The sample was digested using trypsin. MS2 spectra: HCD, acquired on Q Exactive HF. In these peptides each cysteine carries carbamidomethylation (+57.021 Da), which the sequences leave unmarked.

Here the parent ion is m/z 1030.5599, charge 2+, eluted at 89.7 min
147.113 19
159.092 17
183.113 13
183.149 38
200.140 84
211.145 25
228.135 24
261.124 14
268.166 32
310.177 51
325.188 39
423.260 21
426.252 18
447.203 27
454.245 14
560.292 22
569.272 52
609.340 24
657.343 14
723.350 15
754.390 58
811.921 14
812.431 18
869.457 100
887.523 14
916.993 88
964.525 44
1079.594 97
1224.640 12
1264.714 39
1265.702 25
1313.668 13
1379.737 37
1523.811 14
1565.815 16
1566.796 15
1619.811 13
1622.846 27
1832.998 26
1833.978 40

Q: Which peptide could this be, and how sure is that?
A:
1. NLPLGWDGKPIPYWLYK: confident, 99%

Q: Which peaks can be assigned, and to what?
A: 147.113: y_1, 310.177: y_2, 423.260: y_3, 609.340: y_4, 869.457: y_6, 1079.594: y_8, 1264.714: y_10, 1379.737: y_11, 1565.815: y_12, 1622.846: y_13, 811.921: y_13^2, 916.993: y_15^2, 228.135: b_2, 325.188: b_3, 964.525: y_16-18^2, 200.140: a_2, 183.149: LP-28 internal, 211.145: LP internal, 261.124: PY internal, 268.166: PLG internal, 447.203: PYW internal, 454.245: PLGW internal, 560.292: IPYW internal, 569.272: PLGWD internal, 657.343: PIPYW internal, 723.350: PYWLY internal, 159.092: Imm-W

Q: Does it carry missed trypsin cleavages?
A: Missed cleavages: none.

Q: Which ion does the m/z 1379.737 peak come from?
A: At m/z 1379.737: y_11, corresponding to the last 11 residues (DGKPIPYWLYK), charge 1+.

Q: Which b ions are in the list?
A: b2 and b3.